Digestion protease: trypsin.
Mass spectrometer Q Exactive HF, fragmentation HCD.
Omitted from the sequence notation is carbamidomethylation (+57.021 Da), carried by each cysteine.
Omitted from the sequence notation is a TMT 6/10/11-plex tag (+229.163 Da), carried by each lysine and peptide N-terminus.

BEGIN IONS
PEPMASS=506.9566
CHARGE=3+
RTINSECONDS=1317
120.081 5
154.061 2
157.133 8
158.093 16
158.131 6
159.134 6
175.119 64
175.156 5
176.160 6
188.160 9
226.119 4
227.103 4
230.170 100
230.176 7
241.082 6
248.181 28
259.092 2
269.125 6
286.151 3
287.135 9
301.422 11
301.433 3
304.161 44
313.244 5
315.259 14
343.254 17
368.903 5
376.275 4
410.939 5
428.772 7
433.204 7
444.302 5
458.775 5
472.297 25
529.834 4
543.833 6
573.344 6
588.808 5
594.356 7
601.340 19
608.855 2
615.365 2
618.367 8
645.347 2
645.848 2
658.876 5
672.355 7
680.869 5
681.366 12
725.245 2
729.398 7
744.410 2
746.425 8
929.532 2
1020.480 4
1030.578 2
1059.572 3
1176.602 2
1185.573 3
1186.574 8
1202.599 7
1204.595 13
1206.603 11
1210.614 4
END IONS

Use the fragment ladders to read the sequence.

The neutral mass of the precursor (m/z 506.9566, 3+) is 1517.848 Da.

In the y series, reading runs from the C-terminus and begins at water plus a proton (19.018):
y1 175.119: +156.101 = R
y2 304.161: +129.042 = E
y3 433.204: +129.043 = E
y ion 1176.602: +743.398 = an unresolved gap
Intact peptide (MH+) less the final y ion: 342.25 = L/I with the terminal +229.16

Series: b; read from: N-terminus; start: a proton (1.007):
b1 343.254: +342.247 = L/I with the terminal +229.16
b2 472.297: +129.043 = E
b3 601.340: +129.043 = E
b4 729.398: +128.058 = Q

Given the precursor mass, the b ion at 729.398 and the y ion at 433.204 break bonds that are 357.26 apart: K(+229.16)

matched_peptide = IEEQKEER; calculated_mass = 1517.846 Da. Note that the steps do not separate L from I.

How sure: firm, 99%
Identified fragments: 158.093 y1-NH3, 175.119 y1, 230.170 tag ion, 286.151 y2-H2O, 287.135 y2-NH3, 304.161 y2, 315.259 a1, 343.254 b1, 433.204 y3, 444.302 a2, 472.297 b2, 543.833 b5²⁺, 573.344 a3, 588.808 y7²⁺, 601.340 b3, 615.365 int(EQK), 729.398 b4, 744.410 int(EEQK), 1176.602 y7